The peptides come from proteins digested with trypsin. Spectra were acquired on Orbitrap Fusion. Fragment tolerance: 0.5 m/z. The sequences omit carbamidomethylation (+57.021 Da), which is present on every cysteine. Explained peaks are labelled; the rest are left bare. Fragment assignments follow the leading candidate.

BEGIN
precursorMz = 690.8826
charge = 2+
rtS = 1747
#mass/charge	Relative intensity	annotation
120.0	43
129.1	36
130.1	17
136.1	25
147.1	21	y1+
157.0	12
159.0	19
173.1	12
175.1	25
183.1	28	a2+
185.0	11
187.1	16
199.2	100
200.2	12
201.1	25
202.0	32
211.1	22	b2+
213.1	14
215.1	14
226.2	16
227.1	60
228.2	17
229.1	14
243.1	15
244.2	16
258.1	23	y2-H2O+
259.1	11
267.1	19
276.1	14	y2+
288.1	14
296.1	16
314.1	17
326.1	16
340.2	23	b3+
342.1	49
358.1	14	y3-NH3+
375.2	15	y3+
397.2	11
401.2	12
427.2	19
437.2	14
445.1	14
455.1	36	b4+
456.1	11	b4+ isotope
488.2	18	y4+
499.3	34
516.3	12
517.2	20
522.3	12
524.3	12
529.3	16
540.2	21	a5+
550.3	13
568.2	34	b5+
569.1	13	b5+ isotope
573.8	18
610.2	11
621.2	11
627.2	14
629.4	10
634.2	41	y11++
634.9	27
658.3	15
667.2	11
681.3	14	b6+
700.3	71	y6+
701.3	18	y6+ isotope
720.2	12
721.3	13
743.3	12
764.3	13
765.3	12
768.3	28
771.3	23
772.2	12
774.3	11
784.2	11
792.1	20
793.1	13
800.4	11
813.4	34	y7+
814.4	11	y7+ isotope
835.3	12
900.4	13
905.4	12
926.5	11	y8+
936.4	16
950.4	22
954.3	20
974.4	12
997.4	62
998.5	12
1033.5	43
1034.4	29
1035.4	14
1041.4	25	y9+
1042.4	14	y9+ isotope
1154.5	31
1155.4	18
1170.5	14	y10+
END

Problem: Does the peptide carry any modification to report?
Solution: Negative.

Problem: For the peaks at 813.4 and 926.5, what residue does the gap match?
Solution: Gap 113.1: leucine or isoleucine (L/I), residue mass 113.1.

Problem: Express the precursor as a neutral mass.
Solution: From (m/z − 1.00728) × 2 we get 1379.751 Da.

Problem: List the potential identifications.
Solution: LPEDIIPDIVEK, confident

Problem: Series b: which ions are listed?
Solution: b2, b3, b4, b5 and b6.

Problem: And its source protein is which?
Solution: Bip2 protein (Taf3, Q9XZU7, Drosophila melanogaster), residues 220 to 231 (other genes whose proteins hold it: 1).

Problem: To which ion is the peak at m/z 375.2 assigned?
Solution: m/z 375.2: y3+, the last 3 residues (VEK), charge 1+.